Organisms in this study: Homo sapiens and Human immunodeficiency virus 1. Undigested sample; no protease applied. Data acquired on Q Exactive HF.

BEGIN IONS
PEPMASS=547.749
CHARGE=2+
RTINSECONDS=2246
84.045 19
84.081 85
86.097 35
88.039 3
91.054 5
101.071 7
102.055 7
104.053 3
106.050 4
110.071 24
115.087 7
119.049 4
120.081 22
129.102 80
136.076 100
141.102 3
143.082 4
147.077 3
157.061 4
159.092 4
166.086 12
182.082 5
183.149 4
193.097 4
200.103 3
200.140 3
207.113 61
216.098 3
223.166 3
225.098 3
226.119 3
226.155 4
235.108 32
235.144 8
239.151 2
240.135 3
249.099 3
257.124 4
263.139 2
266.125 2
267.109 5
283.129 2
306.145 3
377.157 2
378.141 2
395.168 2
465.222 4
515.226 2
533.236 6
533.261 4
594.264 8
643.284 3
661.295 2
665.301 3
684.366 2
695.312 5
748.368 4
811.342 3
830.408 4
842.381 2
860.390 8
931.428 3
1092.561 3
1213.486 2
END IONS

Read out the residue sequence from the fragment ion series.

Precursor at m/z 547.749 and 2+, hence neutral mass 1093.483 Da.

y ladder, starting at 19.018 for water plus a proton, read from the C-terminus:
y1 166.086: +147.068 = F
y ion 533.236: +367.150 = a stretch of undetermined residues
y ion 661.295: +128.059 = Q
y ion 860.390: +199.095 = perhaps A + Q (order unknown)
y ion 931.428: +71.038 = A
Subtract the last y ion from the whole peptide (MH+): 163.06 = Y

Start at 1.007 (a proton) and follow the b series from the N-terminus:
b2 235.108: +234.101 = perhaps A + Y, or F + S, or H + P (order unknown)
b3 306.145: +71.037 = A

Between the cleavages of b 306.145 and y 661.295, by the precursor mass: 128.06 = Q

Reading, N- to C-terminus: YAAQQ[gap 367.150]F (unresolved stretches are given as masses).

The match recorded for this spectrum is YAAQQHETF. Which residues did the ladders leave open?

HET accounts for the 367.150 gap (calc. 367.149).
The whole peptide comes to 1093.483 Da, against 1093.483 measured.

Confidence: 0.99
Peak assignments:
- 136.076: imm. Y
- 207.113: a2
- 235.108: b2
- 110.071: imm. H
- 120.081: imm. F
- 84.045: imm. E-H2O
- 166.086: y1
- 860.390: y7
- 115.087: int(AA-CO)
- 102.055: imm. E
- 101.071: imm. Q
- 533.236: y4
- 267.109: int(HE)
- 257.124: int(QQ)
- 465.222: int(AQQH)
- 143.082: int(AA)
- 306.145: b3
- 249.099: int(HE-H2O)
- 931.428: y8
- 200.103: int(AQ)
- 811.342: b7-NH3
- 643.284: y5-H2O
- 515.226: y4-H2O
- 395.168: int(QHE)
- 842.381: y7-H2O
- 377.157: int(QHE-H2O)
- 661.295: y5
- 266.125: int(QH)